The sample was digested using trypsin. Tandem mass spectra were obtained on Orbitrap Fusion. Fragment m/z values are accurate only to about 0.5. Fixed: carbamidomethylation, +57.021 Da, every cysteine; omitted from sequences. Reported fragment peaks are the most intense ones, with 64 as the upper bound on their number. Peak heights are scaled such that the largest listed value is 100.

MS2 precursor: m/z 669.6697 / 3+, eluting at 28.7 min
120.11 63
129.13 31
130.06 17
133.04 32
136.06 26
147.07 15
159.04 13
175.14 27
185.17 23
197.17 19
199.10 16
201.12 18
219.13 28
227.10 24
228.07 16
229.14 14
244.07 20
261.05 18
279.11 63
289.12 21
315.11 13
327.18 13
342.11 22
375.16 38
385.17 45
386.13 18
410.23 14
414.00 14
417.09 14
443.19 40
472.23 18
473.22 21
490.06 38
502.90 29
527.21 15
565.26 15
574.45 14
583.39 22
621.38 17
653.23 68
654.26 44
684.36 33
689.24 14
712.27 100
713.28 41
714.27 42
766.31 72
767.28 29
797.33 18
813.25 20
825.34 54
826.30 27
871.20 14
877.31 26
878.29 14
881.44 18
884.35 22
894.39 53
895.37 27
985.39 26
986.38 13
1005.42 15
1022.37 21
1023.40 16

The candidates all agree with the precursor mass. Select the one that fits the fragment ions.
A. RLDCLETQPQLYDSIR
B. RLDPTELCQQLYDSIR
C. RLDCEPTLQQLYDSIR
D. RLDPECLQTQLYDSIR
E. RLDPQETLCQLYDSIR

Option B.

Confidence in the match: firm, 99%
Assignments: 712.27: b6, 766.31: y6, 653.23: y5, 825.34: b7, 894.39: y7, 385.17: b3, 713.28: b6 isotope, 490.06: y4, 375.16: y3, 129.13: a1, 767.28: y6 isotope, 895.37: y7 isotope, 826.30: b7 isotope, 175.14: y1, 985.39: b8, 877.31: y7-17, 136.06: immonium Y, 1022.37: y8, 797.33: a7, 621.38: b10(2+), 1023.40: y8 isotope, 1005.42: y8-17, 565.26: b5-18, 878.29: y7-17 isotope, 327.18: y5(2+), 986.38: b8 isotope